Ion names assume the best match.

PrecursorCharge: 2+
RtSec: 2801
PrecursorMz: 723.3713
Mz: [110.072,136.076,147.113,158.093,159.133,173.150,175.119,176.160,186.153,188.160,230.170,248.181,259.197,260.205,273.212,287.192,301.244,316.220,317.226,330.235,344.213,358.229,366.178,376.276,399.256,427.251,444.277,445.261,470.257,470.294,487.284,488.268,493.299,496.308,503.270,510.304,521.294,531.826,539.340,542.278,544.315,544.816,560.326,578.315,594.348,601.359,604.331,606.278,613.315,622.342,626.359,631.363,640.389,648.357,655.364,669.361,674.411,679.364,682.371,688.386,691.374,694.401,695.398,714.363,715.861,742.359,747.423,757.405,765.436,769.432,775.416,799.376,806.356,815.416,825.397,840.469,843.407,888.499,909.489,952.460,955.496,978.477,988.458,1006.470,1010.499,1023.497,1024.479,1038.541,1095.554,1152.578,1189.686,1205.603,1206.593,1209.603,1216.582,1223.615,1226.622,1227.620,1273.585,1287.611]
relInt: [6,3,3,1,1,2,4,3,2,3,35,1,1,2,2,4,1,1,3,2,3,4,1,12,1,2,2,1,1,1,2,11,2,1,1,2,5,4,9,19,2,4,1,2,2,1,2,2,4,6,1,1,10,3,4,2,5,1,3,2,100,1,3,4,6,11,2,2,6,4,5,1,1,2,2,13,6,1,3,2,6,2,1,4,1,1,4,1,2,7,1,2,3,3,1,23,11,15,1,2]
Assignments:
mz,ion
376.276,y(1) +K[TMT6plex]
539.340,y(2) +Y
640.389,y(3) +T
769.432,y(4) +E
840.469,y(5) +A
955.496,y(6) +D
287.192,b(1) +[TMT6plex]-G
344.213,b(2) +G
606.278,b(4) +M[Oxidation]D
806.356,b(6) +AE
1095.554,y(8)-64
427.251,b(3)-64
542.278,b(4)-64
613.315,b(5)-64
742.359,b(6)-64
843.407,b(7)-64
1006.470,b(8)-64
259.197,a(1)
316.220,a(2)
691.374,parent-64^2+
714.363,parent-18^2+
136.076,Imm-Y
230.170,intact tag
Peptide matches: {"[TMT6plex]-GGM[Oxidation]DAETYK[TMT6plex]": "very strong, 99%"}
PTMs: a TMT 6/10/11-plex tag on the N-terminus, oxidation on M3 and a TMT 6/10/11-plex tag on K9; Elemental formula: C56[13C]8H102N12[15N]2O21S; Calculated monoisotopic mass: 1444.7274 Da; Bond coverage: 8 of 8; Observed mass: 1444.728 Da; Stretches of unproven order: none

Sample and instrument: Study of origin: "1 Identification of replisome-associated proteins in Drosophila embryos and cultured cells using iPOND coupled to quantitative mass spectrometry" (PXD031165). Taxonomy: Drosophila melanogaster. The sample: extract: iPOND streptavidin pull-down of EdU-labelled nascent chromatin; multiplexed conditions: EdU pulse and thymidine chase replicates. Digest: trypsin. How were the ions fragmented? By HCD.